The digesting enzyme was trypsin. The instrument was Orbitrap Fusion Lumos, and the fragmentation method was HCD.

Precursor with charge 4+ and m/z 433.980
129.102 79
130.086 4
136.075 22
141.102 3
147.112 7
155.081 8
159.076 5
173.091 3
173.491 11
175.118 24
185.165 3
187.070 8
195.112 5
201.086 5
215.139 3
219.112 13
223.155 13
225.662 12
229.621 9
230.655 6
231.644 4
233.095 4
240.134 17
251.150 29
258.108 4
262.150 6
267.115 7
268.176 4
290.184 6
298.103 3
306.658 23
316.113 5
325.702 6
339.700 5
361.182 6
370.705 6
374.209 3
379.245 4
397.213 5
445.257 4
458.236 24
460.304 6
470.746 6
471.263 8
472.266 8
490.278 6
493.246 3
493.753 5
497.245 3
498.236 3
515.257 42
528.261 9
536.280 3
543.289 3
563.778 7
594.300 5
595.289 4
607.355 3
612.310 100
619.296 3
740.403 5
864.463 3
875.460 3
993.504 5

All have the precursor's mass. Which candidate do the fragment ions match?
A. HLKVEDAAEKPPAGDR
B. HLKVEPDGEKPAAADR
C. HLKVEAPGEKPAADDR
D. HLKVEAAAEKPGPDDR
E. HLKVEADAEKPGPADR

E
Matched fragment ions of the b and y series: 15 for A, 7 for B, 7 for C, 7 for D and 19 for E.

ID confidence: 0.99
Labelled peaks: internal PG at 155.08, internal AD-CO at 159.08, internal EA-CO at 173.09, y1 at 175.12, internal AD at 187.07, internal EA at 201.09, a2 at 223.16, y4++ at 229.62, b4-H2O++ at 230.66, b2 at 251.15, internal ADA at 258.11, internal EAD-H2O at 298.10, y6++ at 306.66, internal EAD at 316.11, b6++ at 339.70, y3 at 361.18, y7++ at 370.71, b3 at 379.25, b7++ at 397.21, y4 at 458.24, b4-H2O at 460.30, y9++ at 470.75, y5-NH3 at 498.24, y5 at 515.26, y10++ at 528.26, y11++ at 563.78, y6-H2O at 594.30, b5 at 607.36, y6 at 612.31, y12-H2O++ at 619.30, y7 at 740.40, b8 at 864.46, b9 at 993.50